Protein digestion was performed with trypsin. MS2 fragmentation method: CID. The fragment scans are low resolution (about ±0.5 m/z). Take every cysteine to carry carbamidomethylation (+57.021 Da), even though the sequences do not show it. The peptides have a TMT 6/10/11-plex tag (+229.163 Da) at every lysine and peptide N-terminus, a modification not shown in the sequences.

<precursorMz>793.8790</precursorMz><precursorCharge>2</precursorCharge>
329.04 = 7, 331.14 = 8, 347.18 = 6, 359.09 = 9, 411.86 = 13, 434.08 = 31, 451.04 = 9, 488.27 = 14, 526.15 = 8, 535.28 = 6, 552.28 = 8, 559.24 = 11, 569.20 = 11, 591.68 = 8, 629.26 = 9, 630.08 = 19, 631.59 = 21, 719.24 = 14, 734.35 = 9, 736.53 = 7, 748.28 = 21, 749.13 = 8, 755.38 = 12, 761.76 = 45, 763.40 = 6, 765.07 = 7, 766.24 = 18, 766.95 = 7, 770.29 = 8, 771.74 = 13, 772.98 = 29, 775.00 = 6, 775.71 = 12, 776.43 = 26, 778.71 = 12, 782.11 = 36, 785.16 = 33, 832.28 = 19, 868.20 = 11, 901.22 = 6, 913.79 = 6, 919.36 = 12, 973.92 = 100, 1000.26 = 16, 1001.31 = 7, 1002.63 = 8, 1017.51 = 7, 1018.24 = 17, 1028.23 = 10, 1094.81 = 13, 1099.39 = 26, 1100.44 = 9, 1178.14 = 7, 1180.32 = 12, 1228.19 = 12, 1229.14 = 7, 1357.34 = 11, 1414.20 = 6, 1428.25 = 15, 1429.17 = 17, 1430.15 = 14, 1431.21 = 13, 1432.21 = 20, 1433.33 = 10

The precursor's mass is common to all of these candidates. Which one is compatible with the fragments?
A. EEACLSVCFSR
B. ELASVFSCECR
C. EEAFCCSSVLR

Which one? A, EEACLSVCFSR.

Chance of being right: 99%
Fragment matches: 569.20 = y4 | 755.38 = y6 | 868.20 = y7 | 1028.23 = y8 | 1099.39 = y9 | 359.09 = b1 | 488.27 = b2 | 559.24 = b3 | 719.24 = b4 | 832.28 = b5 | 919.36 = b6 | 901.22 = b6-H2O | 331.14 = a1 | 785.16 = precursor-H2O 2+ | 1100.44 = y9 isotope